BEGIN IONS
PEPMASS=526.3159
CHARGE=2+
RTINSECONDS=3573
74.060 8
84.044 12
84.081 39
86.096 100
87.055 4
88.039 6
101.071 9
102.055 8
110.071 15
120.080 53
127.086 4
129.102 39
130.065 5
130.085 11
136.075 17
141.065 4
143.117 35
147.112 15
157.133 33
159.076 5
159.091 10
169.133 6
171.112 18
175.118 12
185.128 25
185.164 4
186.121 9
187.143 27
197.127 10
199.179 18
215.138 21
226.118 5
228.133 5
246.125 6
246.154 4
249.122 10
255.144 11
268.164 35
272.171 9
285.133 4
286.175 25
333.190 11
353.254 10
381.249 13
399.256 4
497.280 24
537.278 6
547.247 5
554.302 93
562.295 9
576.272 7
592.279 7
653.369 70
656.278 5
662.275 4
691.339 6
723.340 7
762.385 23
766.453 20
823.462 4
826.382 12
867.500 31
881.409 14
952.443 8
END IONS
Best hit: ALTLVGPQPR (99%)
PTMs: none | Monoisotopic mass: 1050.6186 Da | Bonds covered: 7 of 9 | Source protein: SLC13A2_3_5 (MEDL_1255, A0A8S3PP97) | Location: 116-125 | Species: Mytilus edulis | Order not fixed by the main ion series: A1-L2, P7-Q8
Interpreted peaks:
74.060 T immonium
84.044 Q-NH3 immonium
86.096 L/I immonium
101.071 Q immonium
157.133 a2
175.118 y1
185.128 b2
187.143 int. LT-CO
197.127 int. LT-H2O
215.138 int. LT
226.118 int. PQ
255.144 y2-NH3
268.164 b3-H2O
272.171 y2
286.175 b3
381.249 b4-H2O
399.256 b4
497.280 y4
537.278 y5-NH3
554.302 y5
653.369 y6
766.453 y7
867.500 y8

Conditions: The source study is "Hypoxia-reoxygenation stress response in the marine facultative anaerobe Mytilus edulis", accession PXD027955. The material is from Mytilus edulis. Sample details: material: digestive gland mitochondria; extract: phosphoprotein enrichment; treatment: hypoxia-reoxygenation (10 min anoxia, 15 min reoxygenation). The peptides result from digestion with trypsin. Note that the instrument was Q Exactive.